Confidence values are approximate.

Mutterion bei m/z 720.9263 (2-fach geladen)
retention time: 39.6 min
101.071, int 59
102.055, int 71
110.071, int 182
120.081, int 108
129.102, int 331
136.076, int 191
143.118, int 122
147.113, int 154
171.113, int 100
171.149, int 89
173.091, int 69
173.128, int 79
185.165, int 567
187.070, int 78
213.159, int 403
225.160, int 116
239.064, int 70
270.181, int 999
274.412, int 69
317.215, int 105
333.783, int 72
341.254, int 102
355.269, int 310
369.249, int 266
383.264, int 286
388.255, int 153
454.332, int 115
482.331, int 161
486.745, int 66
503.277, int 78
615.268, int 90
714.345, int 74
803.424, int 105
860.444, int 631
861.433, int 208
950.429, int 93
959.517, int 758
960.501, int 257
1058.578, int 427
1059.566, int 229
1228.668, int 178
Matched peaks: y1 147.113; y3 317.215; y4 388.255; y5 503.277; y8 803.424; y9 860.444; y10 959.517; y11 1058.578; y13 1228.668; b2 213.159; b3 270.181; b4 383.264; b5 482.331; y1-H2O 129.102; a2 185.165; a4 355.269; GL-CO internal 143.118; GL internal 171.113; DA internal 187.070; VGLV internal 369.249
Top hit: LVGLVVGSNVDAAVK - firm, 99%
Mods: none
Calculated mass: 1439.8348 Da
Protein: Electron transfer flavoprotein FAD-binding domain protein (etfA, E6MI07)
Position in protein: 42-56
Species: Pseudoramibacter alactolyticus
Order taken from the database: L1-V2, S8-V10, A13-V14

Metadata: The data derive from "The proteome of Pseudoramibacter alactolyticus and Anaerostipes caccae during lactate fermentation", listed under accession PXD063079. Organisms in this study: Anaerostipes caccae and Pseudoramibacter alactolyticus. The sample: material: cells; time: mid-exponential phase. Protease used: trypsin. The measurements used Q Exactive as the mass spectrometer and HCD for fragmentation.